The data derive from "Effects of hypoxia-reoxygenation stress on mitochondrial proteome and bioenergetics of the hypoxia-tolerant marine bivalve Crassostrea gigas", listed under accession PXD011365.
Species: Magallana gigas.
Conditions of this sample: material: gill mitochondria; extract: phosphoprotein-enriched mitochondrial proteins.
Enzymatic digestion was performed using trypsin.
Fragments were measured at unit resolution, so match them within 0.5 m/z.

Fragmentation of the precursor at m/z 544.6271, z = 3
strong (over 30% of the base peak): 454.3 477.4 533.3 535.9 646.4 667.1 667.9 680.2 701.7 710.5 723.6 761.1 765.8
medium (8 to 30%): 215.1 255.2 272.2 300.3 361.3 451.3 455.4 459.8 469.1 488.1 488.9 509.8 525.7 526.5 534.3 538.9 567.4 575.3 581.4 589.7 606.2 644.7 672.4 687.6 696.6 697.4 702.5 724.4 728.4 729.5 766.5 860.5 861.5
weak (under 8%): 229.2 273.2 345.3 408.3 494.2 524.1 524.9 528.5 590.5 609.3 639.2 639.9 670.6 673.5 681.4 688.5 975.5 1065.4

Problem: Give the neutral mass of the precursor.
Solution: Neutral mass = 3 × (m/z − 1.00728) = 1630.859 Da.

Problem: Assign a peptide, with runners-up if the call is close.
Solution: WIDKYTEELPPLK
Match confidence: near certain, 99%

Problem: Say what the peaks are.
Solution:
272.2,a(2) or b(4)^2
300.3,b(2)
454.3,y(4)
455.4,y(4) M+1
459.8,b(7)-H2O^2
469.1,b(7)^2
533.3,b(8)^2
538.9,p-H2O^3
567.4,y(5)
589.7,b(9)^2
609.3,y(10)^2
667.1,y(11)^2
696.6,y(6)
697.4,y(6) M+1
723.6,y(12)^2
1065.4,b(8)